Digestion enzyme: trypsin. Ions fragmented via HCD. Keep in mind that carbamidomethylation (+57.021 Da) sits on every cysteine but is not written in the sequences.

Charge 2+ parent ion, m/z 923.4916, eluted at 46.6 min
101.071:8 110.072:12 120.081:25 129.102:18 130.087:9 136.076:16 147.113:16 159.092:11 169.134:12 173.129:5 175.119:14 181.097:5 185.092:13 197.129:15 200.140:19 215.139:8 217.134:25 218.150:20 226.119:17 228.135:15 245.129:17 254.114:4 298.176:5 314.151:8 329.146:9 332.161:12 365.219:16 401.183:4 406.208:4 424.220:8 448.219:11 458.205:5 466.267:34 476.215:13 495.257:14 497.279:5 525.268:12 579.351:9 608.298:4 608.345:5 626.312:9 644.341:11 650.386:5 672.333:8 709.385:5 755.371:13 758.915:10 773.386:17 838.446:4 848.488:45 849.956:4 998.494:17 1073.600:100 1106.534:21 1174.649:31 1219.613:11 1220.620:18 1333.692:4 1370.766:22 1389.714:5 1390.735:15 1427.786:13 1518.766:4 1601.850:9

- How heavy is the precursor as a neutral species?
  Take the m/z, subtract 1.00728, multiply what remains by 2, and you get 1844.969 Da.

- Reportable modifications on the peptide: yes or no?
  No, there is none to report.

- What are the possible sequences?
  - FPSSGPVTPQPTALTFAK | very strong

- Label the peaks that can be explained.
  m/z 101.071: Imm-Q
m/z 120.081: Imm-F
m/z 129.102: y1-H2O
m/z 130.087: y1-NH3
m/z 147.113: y1
m/z 169.134: int. PV-CO
m/z 185.092: int. PS
m/z 197.129: int. PV
m/z 200.140: y2-H2O
m/z 215.139: int. LT
m/z 217.134: a2
m/z 218.150: y2
m/z 226.119: int. PQ
m/z 245.129: b2
m/z 298.176: int. PVT
m/z 314.151: b3-H2O
m/z 329.146: int. PSSG
m/z 332.161: b3
m/z 365.219: y3
m/z 401.183: b4-H2O
m/z 424.220: int. TPQP
m/z 448.219: a5
m/z 458.205: b5-H2O
m/z 466.267: y4
m/z 476.215: b5
m/z 495.257: int. PQPTA
m/z 525.268: int. PSSGPV
m/z 579.351: y5
m/z 644.341: a7
m/z 650.386: y6
m/z 672.333: b7
m/z 755.371: b8-H2O
m/z 773.386: b8
m/z 848.488: y8
m/z 849.956: y17^2
m/z 998.494: b10
m/z 1073.600: y10
m/z 1174.649: y11
m/z 1370.766: y13
m/z 1427.786: y14
m/z 1601.850: y16